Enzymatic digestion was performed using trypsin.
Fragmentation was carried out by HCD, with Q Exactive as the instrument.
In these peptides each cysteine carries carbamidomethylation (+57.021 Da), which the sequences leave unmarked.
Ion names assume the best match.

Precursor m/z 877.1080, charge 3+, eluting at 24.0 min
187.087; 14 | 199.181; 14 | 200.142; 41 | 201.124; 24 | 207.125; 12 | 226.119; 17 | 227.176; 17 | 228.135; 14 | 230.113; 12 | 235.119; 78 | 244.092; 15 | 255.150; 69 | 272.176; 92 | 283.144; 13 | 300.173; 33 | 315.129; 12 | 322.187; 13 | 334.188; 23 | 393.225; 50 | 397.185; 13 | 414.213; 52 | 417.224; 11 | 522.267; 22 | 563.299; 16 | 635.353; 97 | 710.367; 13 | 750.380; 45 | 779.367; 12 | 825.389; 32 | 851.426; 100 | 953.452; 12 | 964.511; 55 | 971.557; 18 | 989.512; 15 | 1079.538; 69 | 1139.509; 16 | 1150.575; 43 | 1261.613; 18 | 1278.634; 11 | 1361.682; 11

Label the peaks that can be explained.
y2 (322.187), y3 (393.225), y4 (522.267), y5 (635.353), y6 (750.380), y7 (851.426), y8 (964.511), y9 (1079.538), y10 (1150.575), y11 (1278.634), b2 (300.173), b3 (414.213), y11-NH3 (1261.613), b3-NH3 (397.185), a2 (272.176), int(VT) (201.124), int(PH-CO) (207.125), int(LN) (228.135), int(TQ) (230.113), int(PH) (235.119), int(DQ) (244.092), int(DQA) (315.129), int(PHV) (334.188), int(PHVTQF) (710.367)

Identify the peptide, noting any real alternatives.
1. WLNIPHVTQFDQADITDLEAFR	0.99

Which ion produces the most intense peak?
m/z 851.426 corresponds to y7, i.e. the last 7 residues (TDLEAFR), charge 1+.